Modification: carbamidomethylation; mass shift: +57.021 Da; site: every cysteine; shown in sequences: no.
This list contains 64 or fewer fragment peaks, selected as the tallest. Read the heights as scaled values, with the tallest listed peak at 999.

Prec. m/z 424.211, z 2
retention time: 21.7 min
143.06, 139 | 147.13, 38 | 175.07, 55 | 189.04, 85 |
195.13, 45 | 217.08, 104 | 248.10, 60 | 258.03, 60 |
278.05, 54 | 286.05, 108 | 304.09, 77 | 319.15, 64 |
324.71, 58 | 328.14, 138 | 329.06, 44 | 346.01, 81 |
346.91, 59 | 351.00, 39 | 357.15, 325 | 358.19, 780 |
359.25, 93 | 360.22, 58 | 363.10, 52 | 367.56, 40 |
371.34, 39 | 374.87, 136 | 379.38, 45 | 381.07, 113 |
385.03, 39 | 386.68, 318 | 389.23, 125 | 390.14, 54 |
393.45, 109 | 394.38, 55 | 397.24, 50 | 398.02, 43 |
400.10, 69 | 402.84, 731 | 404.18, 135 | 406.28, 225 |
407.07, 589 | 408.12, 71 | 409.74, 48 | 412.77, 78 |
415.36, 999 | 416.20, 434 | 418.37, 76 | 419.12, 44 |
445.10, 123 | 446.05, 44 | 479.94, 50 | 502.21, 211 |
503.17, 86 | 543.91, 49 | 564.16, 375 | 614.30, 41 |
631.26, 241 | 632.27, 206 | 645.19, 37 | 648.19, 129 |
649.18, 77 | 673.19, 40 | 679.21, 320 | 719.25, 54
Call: DTEVVER - fairly high, 95%
PTMs: none
Elemental formula: C34H58N10O15
Intensity explained: 26%
Bonds covered: 5 of 6
Protein match: Sigma factor-binding protein Crl (crl, Q8X7N6)
Location: 89-95
Protein's organism: Escherichia coli
Order not shown by the fragments: D1-T2
Assigned peaks: y(1) = 175.07 | a(2) = 189.04 | b(2) = 217.08 | y(2)-H2O = 286.05 | y(2) = 304.09 | b(3)-H2O = 328.14 | b(3) = 346.01 | prec-H2O 2+ = 415.36 | b(4) = 445.10 | b(4) M+1 = 446.05 | y(4) = 502.21 | y(4) M+1 = 503.17 | y(5)-NH3 = 614.30 | y(5) = 631.26 | b(6) = 673.19

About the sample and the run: Sample source (organism): Escherichia coli. The sample: method: C18 nanoLC, Orbitrap Fusion Lumos, positive mode, DDA CID. The sample was digested using trypsin. The experiment used CID for fragmentation. MS2 resolution: low (0.5 m/z tolerance).